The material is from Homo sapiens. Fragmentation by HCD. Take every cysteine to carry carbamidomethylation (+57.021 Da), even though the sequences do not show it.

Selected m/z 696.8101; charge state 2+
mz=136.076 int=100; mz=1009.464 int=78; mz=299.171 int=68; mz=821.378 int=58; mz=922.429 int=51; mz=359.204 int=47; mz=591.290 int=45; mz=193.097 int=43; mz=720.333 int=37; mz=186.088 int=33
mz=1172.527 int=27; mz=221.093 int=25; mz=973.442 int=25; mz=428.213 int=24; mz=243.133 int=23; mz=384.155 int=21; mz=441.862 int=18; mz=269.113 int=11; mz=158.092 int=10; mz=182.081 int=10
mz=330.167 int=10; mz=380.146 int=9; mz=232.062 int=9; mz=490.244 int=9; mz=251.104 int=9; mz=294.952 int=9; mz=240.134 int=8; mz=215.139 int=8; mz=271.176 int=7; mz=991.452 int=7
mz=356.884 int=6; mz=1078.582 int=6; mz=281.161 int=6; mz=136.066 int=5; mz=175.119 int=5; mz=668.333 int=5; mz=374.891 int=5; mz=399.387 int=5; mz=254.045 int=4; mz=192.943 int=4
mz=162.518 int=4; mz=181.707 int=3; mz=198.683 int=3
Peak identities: 175.119 = y1, 359.204 = y3, 490.244 = y4, 591.290 = y5, 720.333 = y6, 821.378 = y7, 922.429 = y8, 1009.464 = y9, 1172.527 = y10, 221.093 = b2, 384.155 = b3, 158.092 = y1-NH3, 991.452 = y9-H2O, 193.097 = a2, 251.104 = internal YS, 136.076 = imm Y
ID: GYYSTTETMPSR
Estimated probability: 0.99
Theoretical neutral mass: 1391.6027 Da; Bond coverage: 9 of 11; Source protein: Substance-P receptor (TACR1, P25103); Measured neutral mass: 1391.606 Da